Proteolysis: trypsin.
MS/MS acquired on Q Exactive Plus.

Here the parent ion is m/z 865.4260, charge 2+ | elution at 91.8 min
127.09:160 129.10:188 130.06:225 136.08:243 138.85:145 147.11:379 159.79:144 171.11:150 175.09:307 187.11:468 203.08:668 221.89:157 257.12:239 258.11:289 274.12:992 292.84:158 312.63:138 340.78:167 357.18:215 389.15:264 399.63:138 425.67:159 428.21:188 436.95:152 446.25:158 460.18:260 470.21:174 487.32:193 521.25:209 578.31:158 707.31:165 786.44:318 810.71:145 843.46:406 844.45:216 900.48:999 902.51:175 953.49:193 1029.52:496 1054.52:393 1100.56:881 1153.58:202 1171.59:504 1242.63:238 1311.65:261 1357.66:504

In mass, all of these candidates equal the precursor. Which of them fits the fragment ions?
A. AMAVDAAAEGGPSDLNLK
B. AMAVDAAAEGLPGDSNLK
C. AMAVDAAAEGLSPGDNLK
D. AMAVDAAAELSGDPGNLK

A - AMAVDAAAEGGPSDLNLK.

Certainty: 0.99
Assigned peaks: 147.11: y(1), 487.32: y(4), 786.44: y(7), 843.46: y(8), 900.48: y(9), 1029.52: y(10), 1100.56: y(11), 1171.59: y(12), 1242.63: y(13), 1357.66: y(14), 203.08: b(2), 274.12: b(3), 129.10: y(1)-H2O, 1153.58: y(12)-H2O, 175.09: a(2), 171.11: internal AV, 258.11: internal DAA, 357.18: internal AVDA